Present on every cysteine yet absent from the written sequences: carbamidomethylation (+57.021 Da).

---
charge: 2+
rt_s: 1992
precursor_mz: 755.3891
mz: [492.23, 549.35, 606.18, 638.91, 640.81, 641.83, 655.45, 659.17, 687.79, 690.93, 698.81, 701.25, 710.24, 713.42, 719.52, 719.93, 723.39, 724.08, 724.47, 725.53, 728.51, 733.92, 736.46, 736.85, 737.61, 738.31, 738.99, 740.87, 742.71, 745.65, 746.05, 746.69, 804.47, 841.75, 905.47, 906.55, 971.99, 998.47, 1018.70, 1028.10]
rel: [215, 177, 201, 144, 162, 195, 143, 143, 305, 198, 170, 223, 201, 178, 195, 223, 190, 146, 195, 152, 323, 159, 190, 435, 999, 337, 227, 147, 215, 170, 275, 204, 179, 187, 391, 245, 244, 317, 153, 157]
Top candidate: M[Oxidation]SKEITALAPSSMK, probability 90%
Modifications: oxidation on M1; Precursor mass error: +3.8 ppm; Cleavages seen: 4 of 13; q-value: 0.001; Measured neutral mass: 1508.764 Da; Stretches of unproven order: M1-E4, A7-A9, P10-K14
What each peak is: b4 (492.23); y5 (549.35); p-18^2 (746.69); y8 (804.47); y9 (905.47); y9+i (906.55); y10 (1018.70)

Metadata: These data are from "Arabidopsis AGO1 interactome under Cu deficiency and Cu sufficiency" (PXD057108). Organism: Arabidopsis thaliana. The sample: strain: Col-0; material: seedlings; time: 12 days growth; extract: Strep-Tactin affinity purification of TST-AGO1 complexes. Digestion enzyme: trypsin. Mass spectrometer Orbitrap Fusion, fragmentation CID. The fragment scans are low resolution (about ±0.5 m/z).